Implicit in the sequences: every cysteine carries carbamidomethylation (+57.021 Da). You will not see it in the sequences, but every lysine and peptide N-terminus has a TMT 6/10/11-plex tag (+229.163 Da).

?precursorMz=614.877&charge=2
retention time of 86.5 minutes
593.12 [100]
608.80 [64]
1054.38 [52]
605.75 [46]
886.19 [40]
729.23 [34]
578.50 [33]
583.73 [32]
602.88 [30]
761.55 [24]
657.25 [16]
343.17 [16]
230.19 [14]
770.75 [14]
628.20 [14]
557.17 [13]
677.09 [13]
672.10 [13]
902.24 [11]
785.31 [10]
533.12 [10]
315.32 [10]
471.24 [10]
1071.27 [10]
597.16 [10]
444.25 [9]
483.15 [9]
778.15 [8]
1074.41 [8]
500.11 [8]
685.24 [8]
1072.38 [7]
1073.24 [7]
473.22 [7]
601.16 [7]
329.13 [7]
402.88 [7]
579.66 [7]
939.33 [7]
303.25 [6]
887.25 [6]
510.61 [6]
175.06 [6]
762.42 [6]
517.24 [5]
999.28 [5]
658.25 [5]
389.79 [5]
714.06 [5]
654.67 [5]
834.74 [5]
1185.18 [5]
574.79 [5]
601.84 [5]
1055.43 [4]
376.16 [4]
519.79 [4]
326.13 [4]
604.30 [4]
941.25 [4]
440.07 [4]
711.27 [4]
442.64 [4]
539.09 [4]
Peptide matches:
1) ITLATPLDR (99%)
Elemental formula: C52[13C]4H98N13[15N]O16 | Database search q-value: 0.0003 | From protein: Cadherin-8 (Cdh8, P97291) | Location: 448-456
Marked peaks:
| m/z | ion |
|---|---|
| 1054.38 | b8 |
| 605.75 | p-18^2 |
| 886.19 | y8 |
| 729.23 | b5 |
| 343.17 | b1 |
| 628.20 | b4 |
| 557.17 | b3 |
| 672.10 | y6 |
| 785.31 | y7 |
| 444.25 | b2 |
| 483.15 | y4-17 |
| 500.11 | y4 |
| 601.16 | y5 |
| 402.88 | y3 |
| 939.33 | b7 |
| 887.25 | y8 M+1 |
| 175.06 | y1 |
| 1055.43 | b8 M+1 |
| 711.27 | b5-18 |
| 539.09 | b3-18 |

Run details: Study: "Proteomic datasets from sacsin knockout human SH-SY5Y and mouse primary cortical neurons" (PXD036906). The sample derives from Mus musculus. The proteins were cleaved with trypsin. Fragmentation was carried out by CID. The fragment scans are low resolution (about ±0.5 m/z).